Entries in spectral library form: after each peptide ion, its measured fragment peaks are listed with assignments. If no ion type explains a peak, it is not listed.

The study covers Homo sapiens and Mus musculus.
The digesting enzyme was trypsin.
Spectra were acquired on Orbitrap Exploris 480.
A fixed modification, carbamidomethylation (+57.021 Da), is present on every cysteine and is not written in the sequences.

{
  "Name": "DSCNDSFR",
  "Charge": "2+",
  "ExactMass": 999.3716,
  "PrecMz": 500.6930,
  "ms2": {"120.080": [515, "imm(F)"], "133.043": [497, "imm(C(cam))"], "175.071": [458, "a2"], "175.119": [999, "y1"], "203.066": [178, "b2"], "409.219": [450, "y3"], "524.246": [329, "y4"], "638.289": [656, "y5"], "798.318": [386, "y6"]}
}
Confidence in the match: confident

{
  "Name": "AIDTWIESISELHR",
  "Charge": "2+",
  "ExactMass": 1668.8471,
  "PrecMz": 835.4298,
  "ms2": {"157.133": [526, "a2"], "159.091": [375, "imm(W)"], "175.119": [416, "y1"], "185.128": [323, "b2"], "217.081": [208, "DT internal"], "243.133": [257, "IE internal"], "288.134": [121, "TW internal"], "300.154": [201, "b3"], "312.177": [107, "y2"], "383.191": [153, "b4-H2O"], "385.151": [167, "DTW-H2O internal"], "401.202": [265, "b4"], "403.161": [120, "DTW internal"], "425.262": [112, "y3"], "559.287": [135, "a5"], "569.271": [159, "b5-H2O"], "587.282": [102, "b5"], "641.336": [289, "y5"], "754.420": [176, "y6"], "841.451": [522, "y7"], "952.484": [120, "y8-H2O"], "970.493": [999, "y8"], "1083.578": [922, "y9"], "1269.658": [334, "y10"], "1485.730": [156, "y12"]}
}
Confidence in the match: confident

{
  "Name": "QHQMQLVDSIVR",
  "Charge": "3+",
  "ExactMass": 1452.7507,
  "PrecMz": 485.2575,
  "ms2": {"175.118": [512, "y1"], "187.107": [150, "VD-CO internal"], "201.123": [80, "SI internal"], "215.102": [138, "VD internal"], "248.114": [84, "b2-H2O"], "249.098": [151, "b2-NH3"], "257.160": [156, "y2-NH3"], "266.124": [193, "b2"], "274.187": [116, "y2"], "377.156": [234, "b3-NH3"], "394.182": [261, "b3"], "474.303": [525, "y4"], "507.213": [84, "b4-H2O"], "508.197": [130, "b4-NH3"], "525.222": [191, "b4"], "571.318": [83, "y5-H2O"], "589.330": [999, "y5"], "635.270": [131, "b5-H2O"], "636.257": [188, "b5-NH3"], "653.282": [212, "b5"], "688.398": [368, "y6"], "749.340": [79, "b6-NH3"], "766.364": [97, "b6"], "801.484": [147, "y7"]}
}
Confidence in the match: confident

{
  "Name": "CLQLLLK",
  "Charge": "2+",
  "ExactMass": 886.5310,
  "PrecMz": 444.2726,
  "ms2": {"129.102": [261, "y1-H2O"], "130.086": [287, "y1-NH3"], "133.043": [369, "a1"], "147.112": [477, "y1"], "199.180": [67, "LL-CO internal"], "214.154": [87, "LQ-CO internal"], "227.175": [92, "LL internal"], "242.149": [245, "LQ internal"], "246.126": [999, "a2"], "260.196": [282, "y2"], "274.121": [170, "b2"], "355.233": [310, "LQL internal"], "373.281": [183, "y3"], "384.170": [64, "b3-H2O"], "385.152": [63, "b3-NH3"], "402.180": [206, "b3"], "468.318": [76, "LQLL internal"], "486.364": [153, "y4"], "497.254": [63, "b4-H2O"], "515.263": [95, "b4"], "597.397": [224, "y5-NH3"], "614.423": [211, "y5"], "727.506": [96, "y6"]}
}
Confidence in the match: confident

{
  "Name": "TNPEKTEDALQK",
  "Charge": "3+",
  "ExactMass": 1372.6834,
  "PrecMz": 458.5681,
  "ms2": {"129.102": [999, "y1-H2O"], "130.086": [255, "y1-NH3"], "147.112": [372, "y1"], "188.103": [252, "a2"], "199.071": [263, "b2-NH3"], "199.107": [534, "PE-CO internal"], "216.097": [687, "b2"], "227.102": [435, "PE internal"], "257.160": [205, "y2-H2O"], "258.144": [510, "y2-NH3"], "275.171": [258, "y2"], "355.197": [128, "PEK internal"], "386.872": [163, "y10³⁺"], "388.255": [161, "y3"], "417.161": [114, "TEDA internal"], "466.756": [185, "y8²⁺"], "522.273": [143, "y9-H2O²⁺"], "531.274": [182, "y9²⁺"], "574.319": [225, "y5"], "579.803": [462, "y10²⁺"], "700.314": [84, "PEKTED internal"], "703.359": [173, "y6"], "786.395": [106, "y7-H2O"], "787.384": [90, "y7-NH3"], "804.408": [530, "y7"], "932.502": [381, "y8"], "1061.549": [208, "y9"]}
}
Confidence in the match: confident